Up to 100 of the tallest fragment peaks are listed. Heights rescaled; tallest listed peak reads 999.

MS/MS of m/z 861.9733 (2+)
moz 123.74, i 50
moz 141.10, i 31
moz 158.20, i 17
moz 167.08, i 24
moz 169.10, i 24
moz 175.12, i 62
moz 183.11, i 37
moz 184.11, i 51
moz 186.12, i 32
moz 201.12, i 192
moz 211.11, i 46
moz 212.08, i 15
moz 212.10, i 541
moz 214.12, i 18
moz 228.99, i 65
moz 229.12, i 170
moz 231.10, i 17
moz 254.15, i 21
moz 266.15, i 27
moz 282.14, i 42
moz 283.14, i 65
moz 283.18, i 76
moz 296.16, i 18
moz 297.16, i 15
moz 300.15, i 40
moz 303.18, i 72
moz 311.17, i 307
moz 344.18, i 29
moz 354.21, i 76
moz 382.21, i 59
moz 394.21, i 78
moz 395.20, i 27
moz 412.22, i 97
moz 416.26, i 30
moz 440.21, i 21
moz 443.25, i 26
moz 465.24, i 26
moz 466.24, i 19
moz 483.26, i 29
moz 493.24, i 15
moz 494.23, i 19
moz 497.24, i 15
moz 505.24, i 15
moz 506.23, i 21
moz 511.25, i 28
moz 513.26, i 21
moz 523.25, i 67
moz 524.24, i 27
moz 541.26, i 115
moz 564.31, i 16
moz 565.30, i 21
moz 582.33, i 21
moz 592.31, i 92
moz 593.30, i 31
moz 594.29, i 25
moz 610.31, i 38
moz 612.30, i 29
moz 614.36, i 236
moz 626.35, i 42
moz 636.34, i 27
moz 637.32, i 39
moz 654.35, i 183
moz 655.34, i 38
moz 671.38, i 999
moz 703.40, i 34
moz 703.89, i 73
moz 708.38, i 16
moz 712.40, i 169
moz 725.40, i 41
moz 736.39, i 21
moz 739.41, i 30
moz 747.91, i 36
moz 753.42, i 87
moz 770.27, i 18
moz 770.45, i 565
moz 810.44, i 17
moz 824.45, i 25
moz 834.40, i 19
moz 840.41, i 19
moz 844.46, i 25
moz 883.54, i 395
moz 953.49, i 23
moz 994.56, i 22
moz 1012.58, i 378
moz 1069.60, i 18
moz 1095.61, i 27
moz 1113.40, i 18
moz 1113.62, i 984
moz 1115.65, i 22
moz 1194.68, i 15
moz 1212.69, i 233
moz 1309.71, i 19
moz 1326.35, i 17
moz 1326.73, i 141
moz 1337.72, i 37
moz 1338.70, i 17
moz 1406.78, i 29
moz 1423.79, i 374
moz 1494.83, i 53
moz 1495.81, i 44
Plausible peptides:
  EVAPNVTELVGPTLGAR - firm
Monoisotopic mass: 1721.9312 Da
Mass error: +0.5 ppm
Matched intensity: 83%
Bond coverage: 13 of 16
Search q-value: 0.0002
Observed mass: 1721.932 Da
Assignments:
671.38 y7
1113.62 y11
770.45 y8
212.10 int. PN
883.54 y9
1012.58 y10
1423.79 y14
311.17 int. PNV
614.36 y6
1212.69 y12
201.12 a2
654.35 int. PNVTEL
229.12 b2
712.40 y14^2
1326.73 y13
541.26 int. PNVTE
412.22 int. PNVT
592.31 b6-H2O
703.89 y14-NH3^2
303.18 y3
283.14 int. APN
175.12 y1
382.21 int. VAPN
1494.83 y15
184.11 int. PN-CO
211.11 b2-H2O
282.14 b3-H2O
300.15 b3
610.31 b6
747.91 y15^2
703.40 y14-H2O^2
186.12 int. NV-CO
141.10 int. AP-CO
416.26 y4
739.41 y15-NH3^2
483.26 a5
344.18 int. TEL
511.25 b5
1095.61 y11-H2O
443.25 int. VTEL
169.10 int. AP
953.49 b9
994.56 y10-H2O
254.15 int. VGP
582.33 a6
840.41 b8
494.23 b5-NH3
1309.71 y13-NH3
214.12 int. NV
231.10 int. TE
1194.68 y12-H2O
493.24 b5-H2O

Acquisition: The protease used was trypsin. The fragmentation method was HCD, and the measurements were made on Orbitrap Exploris 480.